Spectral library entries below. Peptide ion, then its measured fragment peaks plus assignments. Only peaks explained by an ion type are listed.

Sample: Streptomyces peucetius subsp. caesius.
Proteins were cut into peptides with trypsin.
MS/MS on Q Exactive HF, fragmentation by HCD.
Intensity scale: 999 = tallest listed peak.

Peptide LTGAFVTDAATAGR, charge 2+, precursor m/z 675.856
112.087 -> 88 (Imm-R-17),
120.081 -> 503 (Imm-F),
155.082 -> 54 (AT-18 internal),
158.093 -> 90 (y1-17),
159.076 -> 132 (TG internal),
173.092 -> 75 (AT internal),
175.119 -> 340 (y1),
187.144 -> 282 (a2),
197.129 -> 172 (b2-18),
201.122 -> 67 (VT internal),
212.104 -> 57 (TGA-18 internal),
215.139 -> 197 (b2),
230.114 -> 252 (TGA internal),
254.150 -> 444 (b3-18),
272.165 -> 190 (b3),
276.134 -> 173 (GAF internal),
303.177 -> 146 (y3),
315.203 -> 127 (a4),
343.198 -> 114 (b4),
377.183 -> 142 (TGAF internal),
387.198 -> 60 (y4-17),
404.225 -> 84 (y4),
475.261 -> 103 (y5),
546.301 -> 522 (y6),
661.331 -> 259 (y7),
762.375 -> 999 (y8),
861.443 -> 655 (y9),
1008.515 -> 505 (y10),
1079.543 -> 62 (y11),
1136.570 -> 376 (y12)
ID confidence: confident

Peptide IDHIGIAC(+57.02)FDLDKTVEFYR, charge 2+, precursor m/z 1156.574
175.119 -> 96 (y1),
223.156 -> 94 (HI-28 internal),
251.151 -> 122 (HI internal),
253.094 -> 63 (DH internal),
308.170 -> 31 (HIG internal),
320.170 -> 27 (y2-18),
321.155 -> 27 (y2-17),
338.182 -> 82 (y2),
348.168 -> 205 (b3-18),
366.177 -> 999 (b3),
421.255 -> 37 (HIGI internal),
423.200 -> 65 (DHIG internal),
451.267 -> 125 (a4),
461.251 -> 42 (b4-18),
479.262 -> 170 (b4),
485.249 -> 127 (y3),
508.290 -> 51 (a5),
518.268 -> 48 (b5-18),
536.282 -> 293 (b5),
614.289 -> 84 (y4),
621.370 -> 78 (a6),
649.368 -> 203 (b6),
713.359 -> 38 (y5),
720.404 -> 100 (b7),
814.398 -> 81 (y6),
832.394 -> 30 (y13^2),
880.421 -> 39 (b8),
917.442 -> 59 (y15^2),
942.504 -> 332 (y7),
973.982 -> 38 (y16^2),
1042.511 -> 113 (y17^2),
1057.525 -> 55 (y8),
1142.524 -> 59 (b10),
1147.564 -> 65 (precursor-18^2),
1170.615 -> 212 (y9),
1285.642 -> 103 (y10),
1370.651 -> 34 (b12),
1432.706 -> 102 (y11),
1575.707 -> 31 (y12-17),
1592.745 -> 199 (y12),
1663.778 -> 393 (y13),
1776.849 -> 94 (y14),
1833.901 -> 460 (y15),
1946.983 -> 88 (y16)
ID confidence: confident

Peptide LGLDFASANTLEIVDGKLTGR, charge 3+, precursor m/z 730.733
159.077 -> 120 (AS internal),
171.113 -> 521 (b2),
175.119 -> 322 (y1),
187.144 -> 110 (TL-28 internal),
191.118 -> 110 (FA-28 internal),
197.129 -> 180 (TL-18 internal),
198.088 -> 106 (NT-18 internal),
201.124 -> 148 (LD-28 internal),
215.139 -> 166 (TL internal),
216.097 -> 115 (NT internal),
219.112 -> 101 (FA internal),
229.119 -> 256 (LD internal),
232.141 -> 156 (y2),
235.107 -> 344 (DF-28 internal),
243.134 -> 120 (LE internal),
263.103 -> 244 (DF internal),
284.197 -> 158 (b3),
286.140 -> 380 (GLD internal),
287.138 -> 169 (ANT internal),
333.190 -> 282 (y3),
334.140 -> 182 (DFA internal),
399.224 -> 296 (b4),
433.207 -> 112 (GLDF internal),
446.268 -> 289 (y4),
631.390 -> 999 (y6),
743.917 -> 113 (y14^2),
746.417 -> 577 (y7),
787.434 -> 258 (y15^2),
822.949 -> 103 (y16^2),
823.444 -> 156 (y16^2 isotope),
845.484 -> 851 (y8),
958.570 -> 681 (y9),
1087.612 -> 888 (y10),
1200.688 -> 361 (y11),
1301.737 -> 238 (y12),
1415.779 -> 168 (y13)
ID confidence: confident

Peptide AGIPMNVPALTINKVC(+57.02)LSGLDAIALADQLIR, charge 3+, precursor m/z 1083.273
229.100 -> 244 (PM internal),
282.181 -> 80 (PAL internal),
311.173 -> 61 (NVP internal),
343.144 -> 999 (PMN internal),
383.228 -> 108 (PALT internal),
401.294 -> 63 (y3),
442.211 -> 515 (PMNV internal),
529.345 -> 496 (y4),
539.265 -> 130 (PMNVP internal),
567.256 -> 109 (b6-17),
644.374 -> 129 (y5),
655.355 -> 138 (a7),
666.330 -> 94 (b7-17),
683.351 -> 158 (b7),
715.409 -> 285 (y6),
828.500 -> 267 (y7),
899.535 -> 482 (y8),
1012.602 -> 212 (y9),
1198.665 -> 321 (y11),
1283.225 -> 394 (y24^2),
1311.754 -> 69 (y12),
1368.790 -> 309 (y13),
1455.801 -> 305 (y14),
1568.898 -> 107 (y15),
1569.897 -> 125 (y15 isotope),
1728.928 -> 414 (y16),
1827.985 -> 226 (y17),
2070.123 -> 106 (y19)
ID confidence: confident

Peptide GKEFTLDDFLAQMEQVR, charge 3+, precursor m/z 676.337
157.135 -> 66 (LA-28 internal),
158.093 -> 80 (y1-17),
175.119 -> 478 (y1),
185.129 -> 83 (LA internal),
186.124 -> 174 (b2),
187.145 -> 144 (TL-28 internal),
197.129 -> 90 (TL-18 internal),
200.103 -> 210 (AQ internal),
215.140 -> 130 (TL internal),
235.109 -> 73 (DF-28 internal),
257.161 -> 68 (y2-17),
263.104 -> 67 (DF internal),
274.187 -> 144 (y2),
332.197 -> 200 (FLA internal),
344.146 -> 59 (LDD internal),
378.129 -> 88 (DDF internal),
385.221 -> 54 (y3-17),
386.695 -> 70 (y6-18^2),
389.148 -> 71 (QME internal),
402.244 -> 218 (y3),
445.204 -> 65 (b4-17),
531.289 -> 599 (y4),
563.281 -> 66 (b5),
658.352 -> 81 (b6-18),
662.330 -> 956 (y5),
772.379 -> 103 (y6-18),
773.366 -> 255 (y6-17),
790.389 -> 574 (y6),
844.398 -> 85 (y7-17),
861.422 -> 999 (y7),
888.407 -> 62 (b8-18),
906.422 -> 143 (b8),
974.501 -> 195 (y8),
1035.490 -> 80 (b9-18),
1053.495 -> 163 (b9)
ID confidence: confident